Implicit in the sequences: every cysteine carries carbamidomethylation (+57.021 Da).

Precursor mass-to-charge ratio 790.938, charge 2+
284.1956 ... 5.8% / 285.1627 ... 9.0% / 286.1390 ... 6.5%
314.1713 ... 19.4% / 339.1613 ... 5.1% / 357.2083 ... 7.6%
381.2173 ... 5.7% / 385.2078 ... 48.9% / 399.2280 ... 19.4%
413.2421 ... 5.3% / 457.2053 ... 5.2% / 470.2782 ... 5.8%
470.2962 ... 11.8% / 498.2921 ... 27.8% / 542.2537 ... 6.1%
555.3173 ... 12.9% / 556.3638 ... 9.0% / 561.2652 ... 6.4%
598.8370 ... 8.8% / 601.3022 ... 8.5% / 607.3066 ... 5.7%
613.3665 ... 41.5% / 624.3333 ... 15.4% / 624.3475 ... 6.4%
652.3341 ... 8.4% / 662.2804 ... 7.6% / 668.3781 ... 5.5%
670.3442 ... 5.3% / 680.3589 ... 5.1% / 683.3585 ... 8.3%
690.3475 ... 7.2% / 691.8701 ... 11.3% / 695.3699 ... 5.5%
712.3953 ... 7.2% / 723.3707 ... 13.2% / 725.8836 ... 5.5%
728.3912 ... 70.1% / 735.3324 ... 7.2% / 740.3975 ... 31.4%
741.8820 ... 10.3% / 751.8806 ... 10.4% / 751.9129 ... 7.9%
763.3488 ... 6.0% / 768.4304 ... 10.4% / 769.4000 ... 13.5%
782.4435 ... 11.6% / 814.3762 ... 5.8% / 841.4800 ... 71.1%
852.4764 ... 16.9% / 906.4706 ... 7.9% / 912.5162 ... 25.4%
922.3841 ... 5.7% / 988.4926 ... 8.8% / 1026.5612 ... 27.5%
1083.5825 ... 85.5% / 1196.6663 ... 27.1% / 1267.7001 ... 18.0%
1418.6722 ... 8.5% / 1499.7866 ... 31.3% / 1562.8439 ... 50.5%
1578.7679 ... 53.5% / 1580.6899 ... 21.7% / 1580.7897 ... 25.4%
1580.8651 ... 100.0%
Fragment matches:
613.3665  y6
728.3912  y7 +D
841.4800  y8 +I
912.5162  y9 +A
1026.5612  y10 +N
1083.5825  y11 +G
1196.6663  y12 +L
598.8370  y12++
1267.7001  y13 +A
691.8701  y14++ +D
314.1713  b3 +VVD
385.2078  b4 +A
498.2921  b5 +L
555.3173  b6 +G
740.3975  b8 +NA
683.3585  y14-NH3++
652.3341  b7-NH3
723.3707  b8-NH3
470.2962  a5
712.3953  a8
1580.8651  precursor
286.1390  int VDA
399.2280  int VDAL
Rank 1: VVDALGNAIDGKGE[Dehydrated]IK (0.70)
Measured neutral mass: 1579.861 Da

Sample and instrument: Enzyme used for proteolysis: trypsin. Tandem mass spectra were obtained on timsTOF Pro.